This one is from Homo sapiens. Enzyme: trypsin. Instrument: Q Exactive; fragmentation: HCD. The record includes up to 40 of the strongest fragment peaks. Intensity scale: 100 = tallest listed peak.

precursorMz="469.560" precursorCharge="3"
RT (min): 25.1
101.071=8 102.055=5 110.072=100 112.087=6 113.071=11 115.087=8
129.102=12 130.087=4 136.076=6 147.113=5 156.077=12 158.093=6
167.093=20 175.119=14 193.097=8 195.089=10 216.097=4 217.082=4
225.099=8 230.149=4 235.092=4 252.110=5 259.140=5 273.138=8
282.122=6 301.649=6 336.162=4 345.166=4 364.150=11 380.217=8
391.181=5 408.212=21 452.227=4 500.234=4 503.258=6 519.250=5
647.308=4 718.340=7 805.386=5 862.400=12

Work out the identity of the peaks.
175.12 [y1]; 519.25 [y4]; 647.31 [y5]; 718.34 [y6]; 805.39 [y7]; 862.40 [y8]; 500.23 [y9(2+)]; 408.21 [b3]; 273.14 [b4(2+)]; 301.65 [b5(2+)]; 345.17 [b6(2+)]; 158.09 [y1-17]; 391.18 [b3-17]; 336.16 [b6-18(2+)]; 380.22 [a3]; 167.09 [internal-HG-28]; 195.09 [internal-HG]; 216.10 [internal-QS]; 252.11 [internal-NH]; 282.12 [internal-HGS]; 101.07 [Q immonium]; 102.06 [E immonium]; 110.07 [H immonium]; 112.09 [R-17 immonium]

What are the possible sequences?
RNHHGSAQEQSR
Estimated probability: 0.99

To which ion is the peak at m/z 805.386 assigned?
What appears at m/z 805.386 is y7, namely the last 7 residues (SAQEQSR), charge 1+.

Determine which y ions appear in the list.
y1, y4, y5, y6, y7, y8 and y9.

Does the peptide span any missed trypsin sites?
1; cleavage was missed after R1.